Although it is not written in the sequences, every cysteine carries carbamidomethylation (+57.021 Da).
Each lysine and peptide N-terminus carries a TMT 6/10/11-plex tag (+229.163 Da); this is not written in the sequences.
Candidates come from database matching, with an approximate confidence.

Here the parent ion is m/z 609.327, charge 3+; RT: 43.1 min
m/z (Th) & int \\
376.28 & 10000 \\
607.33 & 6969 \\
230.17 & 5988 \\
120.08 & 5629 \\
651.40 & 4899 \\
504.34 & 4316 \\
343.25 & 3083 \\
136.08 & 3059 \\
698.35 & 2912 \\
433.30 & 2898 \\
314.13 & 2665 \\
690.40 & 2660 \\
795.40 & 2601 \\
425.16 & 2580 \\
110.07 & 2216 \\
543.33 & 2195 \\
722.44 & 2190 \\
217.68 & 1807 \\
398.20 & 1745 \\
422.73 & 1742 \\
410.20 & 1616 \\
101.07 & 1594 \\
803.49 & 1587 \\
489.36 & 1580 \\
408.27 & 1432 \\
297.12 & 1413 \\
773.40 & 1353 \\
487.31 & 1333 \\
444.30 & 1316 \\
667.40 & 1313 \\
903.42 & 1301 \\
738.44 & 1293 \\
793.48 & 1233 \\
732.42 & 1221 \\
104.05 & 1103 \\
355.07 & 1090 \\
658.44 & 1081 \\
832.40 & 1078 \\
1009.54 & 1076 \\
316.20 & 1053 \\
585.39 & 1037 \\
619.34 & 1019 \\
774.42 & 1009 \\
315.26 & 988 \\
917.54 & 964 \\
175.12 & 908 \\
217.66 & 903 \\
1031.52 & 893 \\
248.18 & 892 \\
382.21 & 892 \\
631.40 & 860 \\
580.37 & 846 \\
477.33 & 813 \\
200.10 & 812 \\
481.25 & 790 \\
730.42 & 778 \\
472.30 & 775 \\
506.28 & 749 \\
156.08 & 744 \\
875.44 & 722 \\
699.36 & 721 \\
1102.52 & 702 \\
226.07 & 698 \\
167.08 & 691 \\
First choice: AIEFLNNPPEEAPR
Confidence in the match: very high, 98%
Lower-ranked matches: none
Formula: C79[13C]4H129N20[15N]O25 | Theoretical neutral mass: 1824.9573 Da | Bond coverage: 7 of 13 | From protein: La-related protein 7 (Larp7, Q5XI01) | Position in protein: 177-190 | Species: Rattus norvegicus | Observed mass: 1824.959 Da | Stretches of unproven order: A1-E3, P9-P13
Labelled peaks:
y1 175.12
y6 698.35
y7 795.40
y7++ 398.20
b3 543.33
b4 690.40
b5 803.49
b6 917.54
imm(F) 120.08
whole tag 230.17

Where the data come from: The sample material stems from Rattus norvegicus. Proteins were proteolysed with trypsin. The fragmentation method was HCD, and the measurements were made on Q Exactive HF.